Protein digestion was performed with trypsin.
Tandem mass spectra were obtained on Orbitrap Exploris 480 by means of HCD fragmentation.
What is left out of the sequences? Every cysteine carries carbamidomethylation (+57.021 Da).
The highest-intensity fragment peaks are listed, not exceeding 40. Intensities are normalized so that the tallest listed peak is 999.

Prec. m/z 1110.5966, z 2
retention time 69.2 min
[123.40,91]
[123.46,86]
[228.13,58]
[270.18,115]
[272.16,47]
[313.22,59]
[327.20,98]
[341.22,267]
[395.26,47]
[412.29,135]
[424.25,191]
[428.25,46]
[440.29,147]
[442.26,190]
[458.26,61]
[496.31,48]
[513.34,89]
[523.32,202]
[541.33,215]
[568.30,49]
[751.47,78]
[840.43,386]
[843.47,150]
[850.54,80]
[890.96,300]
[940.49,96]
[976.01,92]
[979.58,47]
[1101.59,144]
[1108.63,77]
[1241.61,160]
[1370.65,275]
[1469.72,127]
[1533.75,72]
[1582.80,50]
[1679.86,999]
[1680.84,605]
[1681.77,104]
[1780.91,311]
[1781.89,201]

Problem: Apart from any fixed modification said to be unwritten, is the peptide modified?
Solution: No reportable modification.

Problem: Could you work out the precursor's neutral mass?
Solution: Computed: 2219.179 Da. Method: (m/z − 1.00728) × 2.

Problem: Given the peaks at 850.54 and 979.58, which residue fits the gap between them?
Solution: The peaks are 129.04 apart, matching glutamate (E) with residue mass 129.04.

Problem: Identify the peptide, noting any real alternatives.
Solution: LGVAVTPLVEEPGDTQRPVDK
Estimated confidence: almost certain

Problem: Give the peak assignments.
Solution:
y4	458.26
y7	843.47
y11	1241.61
y12	1370.65
y13	1469.72
y14	1582.80
y15	1679.86
y15 2+	840.43
y16	1780.91
y16 2+	890.96
y17 2+	940.49
y18 2+	976.01
b3	270.18
b4	341.22
b5	440.29
b6	541.33
b8	751.47
b9	850.54
b10	979.58
b11	1108.63
b6-H2O	523.32
a4	313.22
a5	412.29
a6	513.34
parent-H2O 2+	1101.59
internal GVA	228.13
internal AVT	272.16
internal GVAV	327.20
internal PLVEE	568.30

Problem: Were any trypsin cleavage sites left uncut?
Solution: Missed sites: 0.

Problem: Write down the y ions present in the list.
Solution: y4, y7, y11, y12, y13, y14, y15, y16, y17 and y18.

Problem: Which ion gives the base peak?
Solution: m/z: 1679.86 | Ion: y15 | Description: the last 15 residues (PLVEEPGDTQRPVDK), charge 1+

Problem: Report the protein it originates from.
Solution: PDZ domain-containing protein (DWW10_21410, A0A412XUF4, Bacteroides intestinalis), residues 306 to 326; the same sequence is also encoded elsewhere (other genes: 3).